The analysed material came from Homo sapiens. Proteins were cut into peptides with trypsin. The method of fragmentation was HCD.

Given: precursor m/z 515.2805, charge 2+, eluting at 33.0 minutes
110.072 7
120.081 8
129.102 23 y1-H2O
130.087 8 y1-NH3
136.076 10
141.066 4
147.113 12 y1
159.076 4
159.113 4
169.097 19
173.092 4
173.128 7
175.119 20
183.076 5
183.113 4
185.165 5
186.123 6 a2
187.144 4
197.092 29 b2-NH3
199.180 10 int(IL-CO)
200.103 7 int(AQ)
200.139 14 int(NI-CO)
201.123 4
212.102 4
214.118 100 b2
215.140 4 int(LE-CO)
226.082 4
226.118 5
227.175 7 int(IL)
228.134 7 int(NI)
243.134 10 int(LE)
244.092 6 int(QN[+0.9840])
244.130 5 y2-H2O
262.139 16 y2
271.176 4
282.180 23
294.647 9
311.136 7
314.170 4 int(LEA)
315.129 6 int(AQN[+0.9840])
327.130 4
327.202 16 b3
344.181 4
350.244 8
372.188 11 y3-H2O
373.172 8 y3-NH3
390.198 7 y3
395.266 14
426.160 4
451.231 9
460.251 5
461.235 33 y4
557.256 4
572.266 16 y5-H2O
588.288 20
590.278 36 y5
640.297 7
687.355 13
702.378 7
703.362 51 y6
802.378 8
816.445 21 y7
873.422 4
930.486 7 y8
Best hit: VNILEAQN[+0.9840]K
Confidence: high, 98%
Modified residues: deamidation on N8 | Chemical formula: C44H76N12O16 | Matched intensity: 64% | Species: Homo sapiens